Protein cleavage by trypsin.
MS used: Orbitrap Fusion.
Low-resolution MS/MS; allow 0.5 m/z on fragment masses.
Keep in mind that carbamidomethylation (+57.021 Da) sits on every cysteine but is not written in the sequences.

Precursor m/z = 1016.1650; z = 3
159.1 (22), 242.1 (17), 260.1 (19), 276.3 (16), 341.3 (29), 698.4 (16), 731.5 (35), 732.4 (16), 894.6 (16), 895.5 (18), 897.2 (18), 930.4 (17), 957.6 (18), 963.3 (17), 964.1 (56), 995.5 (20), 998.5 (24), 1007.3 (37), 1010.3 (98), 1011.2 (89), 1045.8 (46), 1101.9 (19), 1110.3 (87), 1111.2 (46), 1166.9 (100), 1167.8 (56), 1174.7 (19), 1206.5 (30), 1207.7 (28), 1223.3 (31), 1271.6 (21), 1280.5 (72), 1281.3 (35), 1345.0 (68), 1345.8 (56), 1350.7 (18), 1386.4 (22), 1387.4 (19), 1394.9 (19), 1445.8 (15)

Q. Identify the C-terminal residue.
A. K (lysine).

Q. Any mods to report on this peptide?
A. No modifications to list.

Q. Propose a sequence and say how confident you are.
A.
1. SATVENLIEAGYHSWSNLLLRGEDDEK, confident, 99%

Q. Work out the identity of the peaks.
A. 242.1 = b3-H2O | 260.1 = b3 | 276.3 = y2 | 341.3 = b4-H2O | 698.4 = b7-NH3 | 897.2 = y23+++ | 930.4 = b17++ | 957.6 = b9 | 1045.8 = y18++ | 1110.3 = y19++ | 1166.9 = y20++ | 1206.5 = b22++ | 1223.3 = y21++ | 1280.5 = y22++ | 1345.0 = y23++ | 1386.4 = b25++

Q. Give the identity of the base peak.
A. m/z 1166.9, ion y20++, the last 20 residues (IEAGYHSWSNLLLRGEDDEK), charge 2+.

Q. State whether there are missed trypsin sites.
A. 1 altogether: after R21.